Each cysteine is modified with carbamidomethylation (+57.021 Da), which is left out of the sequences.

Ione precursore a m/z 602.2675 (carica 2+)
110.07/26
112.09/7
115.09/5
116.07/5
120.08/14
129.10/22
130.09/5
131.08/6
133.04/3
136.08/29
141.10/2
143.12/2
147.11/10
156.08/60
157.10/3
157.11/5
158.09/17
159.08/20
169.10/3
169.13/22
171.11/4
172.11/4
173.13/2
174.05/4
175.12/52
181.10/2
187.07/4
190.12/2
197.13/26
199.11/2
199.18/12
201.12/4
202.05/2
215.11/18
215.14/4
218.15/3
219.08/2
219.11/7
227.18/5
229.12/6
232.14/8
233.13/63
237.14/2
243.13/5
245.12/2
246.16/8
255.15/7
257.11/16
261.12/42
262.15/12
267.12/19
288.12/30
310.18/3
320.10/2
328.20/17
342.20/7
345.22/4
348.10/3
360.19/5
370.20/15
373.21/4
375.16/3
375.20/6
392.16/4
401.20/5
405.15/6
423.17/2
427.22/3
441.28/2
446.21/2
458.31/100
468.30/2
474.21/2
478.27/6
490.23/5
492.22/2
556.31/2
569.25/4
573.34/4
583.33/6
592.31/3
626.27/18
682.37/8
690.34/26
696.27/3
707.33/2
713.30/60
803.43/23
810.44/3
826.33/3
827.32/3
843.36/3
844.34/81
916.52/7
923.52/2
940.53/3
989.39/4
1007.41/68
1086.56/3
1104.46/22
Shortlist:
- VPYMSGFCSR: confident, 99%
Mods: only the fixed ones; Mass error: -0.7 ppm; Matched intensity: 39%; Backbone bonds with an ion: 8 of 9
Fragment ions: {"imm(R-NH3)": 112.09, "imm(F)": 120.08, "imm(C(cam))": 133.04, "imm(Y)": 136.08, "y1-H2O": 157.11, "y1-NH3": 158.09, "a2": 169.13, "y1": 175.12, "b2": 197.13, "y2-NH3": 245.12, "y2": 262.15, "b3": 360.19, "int PYM": 392.16, "y3-NH3": 405.15, "int MSGF": 423.17, "y4": 569.25, "y5": 626.27, "y6-NH3": 696.27, "y6": 713.30, "y7-H2O": 826.33, "y7-NH3": 827.32, "y7": 844.34, "y8-H2O": 989.39, "y8": 1007.41, "y9": 1104.46}

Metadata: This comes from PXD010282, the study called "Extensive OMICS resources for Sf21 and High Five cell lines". The study's record names Spodoptera frugiperda and Trichoplusia ni. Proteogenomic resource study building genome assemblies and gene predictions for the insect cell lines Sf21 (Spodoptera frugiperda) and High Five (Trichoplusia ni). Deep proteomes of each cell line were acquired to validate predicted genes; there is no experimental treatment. Sample conditions: strain: Sf21; material: cells; extract: tryptic peptides, high pH reversed-phase prefractionated; method: MaxQuant Andromeda peak list, HCD FTMS. Cleaved with trypsin. These are deconvoluted peaks, so an ion of higher charge, the precursor included, can appear at its 1+ m/z.